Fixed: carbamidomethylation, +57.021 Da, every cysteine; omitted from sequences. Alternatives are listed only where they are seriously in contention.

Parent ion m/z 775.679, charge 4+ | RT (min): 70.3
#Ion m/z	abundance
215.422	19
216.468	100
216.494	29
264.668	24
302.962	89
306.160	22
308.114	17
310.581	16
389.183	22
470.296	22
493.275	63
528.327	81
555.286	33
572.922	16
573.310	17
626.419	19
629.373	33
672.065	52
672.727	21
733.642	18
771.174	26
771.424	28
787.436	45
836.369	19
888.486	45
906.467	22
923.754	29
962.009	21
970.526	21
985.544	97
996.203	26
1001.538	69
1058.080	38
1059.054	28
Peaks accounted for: 528.327 y4, 264.668 y4++, 629.373 y5, 787.436 y7, 888.486 y8, 985.544 y9, 493.275 y9++, 970.526 y17++, 996.203 y26+++, 626.419 b6, 1001.538 b17++, 1058.080 b18++, 962.009 y17-NH3++, 771.174 prec-H2O++++, 771.424 prec-NH3++++, 470.296 int DLKL
Proposed peptide: IGLTKLNCFLEQDLKLDIPTGTTPQRK
Chance of being right: 90%
Other candidates: none
Modified residues: only the fixed ones; Monoisotopic mass: 3098.6798 Da; Explained intensity: 54%; Bond coverage: 9 of 26; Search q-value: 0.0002; Taxon: Homo sapiens; Observed mass: 3098.687 Da

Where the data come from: Organism: Homo sapiens. Sample details: strain: HEK293; material: cells; extract: FLAG immunoprecipitation. Protease for the digest: trypsin. The instrument was Q Exactive HF, and the fragmentation method was HCD.